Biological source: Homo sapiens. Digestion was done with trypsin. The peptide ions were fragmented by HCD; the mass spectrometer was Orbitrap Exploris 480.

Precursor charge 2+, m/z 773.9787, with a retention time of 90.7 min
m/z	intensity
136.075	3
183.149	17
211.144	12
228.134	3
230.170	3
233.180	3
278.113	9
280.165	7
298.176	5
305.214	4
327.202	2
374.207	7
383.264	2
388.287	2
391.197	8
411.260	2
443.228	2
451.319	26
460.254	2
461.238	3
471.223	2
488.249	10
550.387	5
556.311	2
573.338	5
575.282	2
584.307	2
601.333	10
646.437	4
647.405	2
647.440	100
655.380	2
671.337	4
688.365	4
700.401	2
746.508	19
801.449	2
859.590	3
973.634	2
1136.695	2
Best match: LSPIYNLVPVK[TMTpro]
Confidence: highly likely
PTMs: a TMTpro tag on K11; Calculated mass: 1545.9455 Da; Precursor mass error: -1.7 ppm; Matched intensity: 90%; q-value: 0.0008; Protein match: Complement component C9 (C9, P02748); Species: Homo sapiens; Residues whose order the peaks leave open: L1-P3
Fragment annotation:
136.075	3	immonium Y
183.149	17	internal PI-CO
211.144	12	internal PI
228.134	3	internal NL
230.170	3	none
233.180	3	none
278.113	9	internal YN
280.165	7	b3-H2O
298.176	5	b3
305.214	4	whole tag
327.202	2	internal NLV
374.207	7	internal PIY
383.264	2	a4
388.287	2	none
391.197	8	internal IYN
411.260	2	b4
443.228	2	none
451.319	26	y1
460.254	2	none
461.238	3	internal SPIY
471.223	2	none
488.249	10	internal PIYN
550.387	5	y2
556.311	2	b5-H2O
573.338	5	none
575.282	2	none
584.307	2	none
601.333	10	internal PIYNL
646.437	4	none
647.405	2	none
647.440	100	y3
655.380	2	none
671.337	4	b6-NH3
688.365	4	b6
700.401	2	internal PIYNLV
746.508	19	y4
801.449	2	b7
859.590	3	y5
973.634	2	y6
1136.695	2	y7